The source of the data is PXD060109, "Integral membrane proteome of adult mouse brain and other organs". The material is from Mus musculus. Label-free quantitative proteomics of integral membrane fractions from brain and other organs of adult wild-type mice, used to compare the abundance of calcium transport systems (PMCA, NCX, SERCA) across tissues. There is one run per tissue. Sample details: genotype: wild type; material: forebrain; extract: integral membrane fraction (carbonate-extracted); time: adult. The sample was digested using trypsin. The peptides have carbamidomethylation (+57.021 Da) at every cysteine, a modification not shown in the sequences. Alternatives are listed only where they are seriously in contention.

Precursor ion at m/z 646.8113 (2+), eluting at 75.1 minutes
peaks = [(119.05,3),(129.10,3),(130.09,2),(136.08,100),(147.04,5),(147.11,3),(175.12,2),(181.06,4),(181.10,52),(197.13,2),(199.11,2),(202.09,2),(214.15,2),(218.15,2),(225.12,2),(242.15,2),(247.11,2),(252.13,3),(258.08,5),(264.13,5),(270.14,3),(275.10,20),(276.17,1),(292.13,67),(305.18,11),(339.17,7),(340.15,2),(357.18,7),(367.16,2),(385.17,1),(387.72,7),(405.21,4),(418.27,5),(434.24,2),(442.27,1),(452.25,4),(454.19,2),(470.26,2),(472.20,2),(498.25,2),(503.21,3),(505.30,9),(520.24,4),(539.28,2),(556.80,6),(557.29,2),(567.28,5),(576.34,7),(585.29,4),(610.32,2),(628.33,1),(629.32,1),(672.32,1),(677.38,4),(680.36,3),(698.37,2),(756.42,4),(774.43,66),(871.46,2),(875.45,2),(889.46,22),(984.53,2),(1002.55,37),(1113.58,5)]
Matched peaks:
ion	m/z
y1+	175.12
y7+	875.45
Rank 1: M(+15.99)NGVTLDLEER
Est. probability: 0.50
Also possible: QDLDDEEKTAK as its M+1 isotope, 0.05
Different peptides fit this precursor.
Probably co-isolated: YQLDPTASISAK (2+), giving y1+ 147.11, y2+ 218.15, b2+ 292.13, y3+ 305.18, b3+ 405.21, y4+ 418.27, y5+ 505.30, b4+ 520.24, y6+ 576.34, y7+ 677.38, y8+ 774.43, y9+ 889.46, y10+ 1002.55